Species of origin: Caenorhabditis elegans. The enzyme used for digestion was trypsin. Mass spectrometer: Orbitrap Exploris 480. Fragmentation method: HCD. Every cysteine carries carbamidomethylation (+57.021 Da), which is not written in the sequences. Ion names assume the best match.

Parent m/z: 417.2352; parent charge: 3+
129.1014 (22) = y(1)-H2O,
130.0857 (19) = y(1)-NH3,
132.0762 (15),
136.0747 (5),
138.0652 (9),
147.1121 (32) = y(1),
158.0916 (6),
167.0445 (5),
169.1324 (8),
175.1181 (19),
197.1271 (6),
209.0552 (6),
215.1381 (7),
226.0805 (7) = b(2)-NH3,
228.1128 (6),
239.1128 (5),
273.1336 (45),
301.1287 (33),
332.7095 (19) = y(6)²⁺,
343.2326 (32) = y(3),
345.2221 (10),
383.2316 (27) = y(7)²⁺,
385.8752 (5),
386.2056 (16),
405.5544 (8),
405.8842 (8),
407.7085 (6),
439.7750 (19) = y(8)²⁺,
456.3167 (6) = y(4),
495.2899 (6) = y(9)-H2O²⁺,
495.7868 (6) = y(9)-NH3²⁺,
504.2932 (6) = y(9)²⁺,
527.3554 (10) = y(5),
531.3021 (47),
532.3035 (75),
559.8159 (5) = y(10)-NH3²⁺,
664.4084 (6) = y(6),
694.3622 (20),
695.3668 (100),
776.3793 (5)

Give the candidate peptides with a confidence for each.
NQELTHAIPVK
Match confidence: confident, 99%
Alternative assignments: none

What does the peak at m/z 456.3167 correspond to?
m/z 456.3167 is assigned as y(4), that is, the last 4 residues (IPVK), charge 1+.

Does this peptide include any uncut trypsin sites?
No missed sites.

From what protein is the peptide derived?
Protein simr-1 (simr-1, O01477), residues 58 to 68.

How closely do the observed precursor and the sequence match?
Using the theoretical m/z of 417.2348, one obtains an error of +0.9 ppm.